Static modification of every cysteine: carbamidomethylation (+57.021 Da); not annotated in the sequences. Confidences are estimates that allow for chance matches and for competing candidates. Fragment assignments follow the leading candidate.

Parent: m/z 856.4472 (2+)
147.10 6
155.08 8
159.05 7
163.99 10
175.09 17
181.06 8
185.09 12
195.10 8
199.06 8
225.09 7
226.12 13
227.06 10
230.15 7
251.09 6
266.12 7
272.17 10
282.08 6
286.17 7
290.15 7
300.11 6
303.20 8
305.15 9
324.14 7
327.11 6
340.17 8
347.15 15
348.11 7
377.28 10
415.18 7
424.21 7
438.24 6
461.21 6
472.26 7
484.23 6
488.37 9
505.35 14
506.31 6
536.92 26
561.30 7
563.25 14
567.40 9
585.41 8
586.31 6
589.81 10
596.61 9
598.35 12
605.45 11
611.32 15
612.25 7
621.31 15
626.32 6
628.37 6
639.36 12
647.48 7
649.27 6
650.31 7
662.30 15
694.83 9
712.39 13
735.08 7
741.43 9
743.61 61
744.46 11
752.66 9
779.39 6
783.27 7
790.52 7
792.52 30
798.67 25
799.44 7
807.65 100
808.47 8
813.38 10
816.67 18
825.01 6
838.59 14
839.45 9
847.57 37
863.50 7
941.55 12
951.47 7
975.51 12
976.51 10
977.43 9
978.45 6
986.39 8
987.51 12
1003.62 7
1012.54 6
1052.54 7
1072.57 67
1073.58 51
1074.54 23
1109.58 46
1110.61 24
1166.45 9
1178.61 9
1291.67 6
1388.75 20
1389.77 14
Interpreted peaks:
175.09 y1
226.12 b2
286.17 y2-NH3
303.20 y2
305.15 b3-H2O
484.23 y4-NH3
505.35 b5-H3PO4
506.31 b5-H3PO4 13C
589.81 y11-H3PO4 2+
598.35 y5
712.39 y6
743.61 y14-H3PO4 2+ or y13 2+
792.52 y14 2+
807.65 precursor-H3PO4 2+
813.38 y7
847.57 precursor-H2O 2+
941.55 y8
1012.54 y9
1109.58 y10
1110.61 y10 13C
1178.61 y11-H3PO4
1291.67 y12-H3PO4
1388.75 y13-H3PO4
Candidates:
- KPPLS[+79.9663]PAQTNPVVQR	confident
Mods: phosphorylation on S5 | Formula: C72H123N22O24P | Explained intensity: 37% | Protein's organism: Homo sapiens | Order not fixed by the main ion series: P3-S5, P11-V13

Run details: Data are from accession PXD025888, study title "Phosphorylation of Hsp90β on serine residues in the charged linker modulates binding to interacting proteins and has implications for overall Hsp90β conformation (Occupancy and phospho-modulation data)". organism=Homo sapiens. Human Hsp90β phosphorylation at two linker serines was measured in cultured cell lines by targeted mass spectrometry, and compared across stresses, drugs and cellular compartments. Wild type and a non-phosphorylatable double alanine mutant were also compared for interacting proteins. Which instrument? Orbitrap Fusion. Fragment tolerance: 0.5 m/z.